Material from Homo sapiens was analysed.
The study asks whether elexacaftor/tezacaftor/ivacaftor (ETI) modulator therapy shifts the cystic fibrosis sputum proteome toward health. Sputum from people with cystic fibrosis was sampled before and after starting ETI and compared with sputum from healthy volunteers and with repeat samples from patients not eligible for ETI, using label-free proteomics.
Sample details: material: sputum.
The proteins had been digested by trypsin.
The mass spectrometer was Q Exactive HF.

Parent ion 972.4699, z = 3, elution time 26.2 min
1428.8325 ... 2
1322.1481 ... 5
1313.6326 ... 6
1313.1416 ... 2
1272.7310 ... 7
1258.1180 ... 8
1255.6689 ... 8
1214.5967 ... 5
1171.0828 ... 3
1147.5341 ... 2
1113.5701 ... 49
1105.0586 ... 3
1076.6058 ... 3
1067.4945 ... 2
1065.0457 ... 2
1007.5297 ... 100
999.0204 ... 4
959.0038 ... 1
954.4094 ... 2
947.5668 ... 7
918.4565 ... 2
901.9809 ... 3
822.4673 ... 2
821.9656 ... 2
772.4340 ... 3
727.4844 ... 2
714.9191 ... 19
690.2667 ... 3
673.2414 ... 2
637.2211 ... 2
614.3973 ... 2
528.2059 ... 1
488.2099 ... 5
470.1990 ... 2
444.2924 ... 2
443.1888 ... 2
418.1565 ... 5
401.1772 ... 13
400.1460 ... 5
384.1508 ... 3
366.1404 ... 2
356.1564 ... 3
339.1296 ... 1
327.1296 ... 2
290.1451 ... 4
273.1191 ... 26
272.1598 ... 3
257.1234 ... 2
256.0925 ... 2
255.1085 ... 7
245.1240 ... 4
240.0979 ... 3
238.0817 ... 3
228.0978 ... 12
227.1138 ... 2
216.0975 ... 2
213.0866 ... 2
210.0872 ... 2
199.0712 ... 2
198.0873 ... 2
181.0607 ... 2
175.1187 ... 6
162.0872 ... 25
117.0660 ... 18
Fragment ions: 175.1187 (y1), 444.2924 (y4), 614.3973 (y6), 727.4844 (y7), 947.5668 (y9), 1076.6058 (y10), 1272.7310 (y12), 1428.8325 (y13), 714.9191 (y13 2+), 772.4340 (y14 2+), 821.9656 (y15 2+), 901.9809 (y16 2+), 959.0038 (y17 2+), 1007.5297 (y18 2+), 1065.0457 (y19 2+), 1113.5701 (y20 2+), 1171.0828 (y21 2+), 1214.5967 (y22 2+), 1258.1180 (y23 2+), 1322.1481 (y24 2+), 273.1191 (b2), 401.1772 (b3), 488.2099 (b4), 690.2667 (b6), 999.0204 (y18-NH3 2+), 1105.0586 (y20-NH3 2+), 1313.1416 (y24-H2O 2+), 1313.6326 (y24-NH3 2+), 255.1085 (b2-H2O), 256.0925 (b2-NH3), 384.1508 (b3-NH3), 470.1990 (b4-H2O), 673.2414 (b6-NH3), 117.0660 (a1), 245.1240 (a2), 198.0873 (int. QS-H2O), 213.0866 (int. DP), 216.0975 (int. QS), 257.1234 (int. QQ), 327.1296 (int. DPN), 418.1565 (int. QSSD), 822.4673 (y15 2+ iso1)
ID: (cam)-SQQSSDPDPNC(cam)VDRPVEGYLAVAVVR (moderate)
Measured neutral mass: 2914.388 Da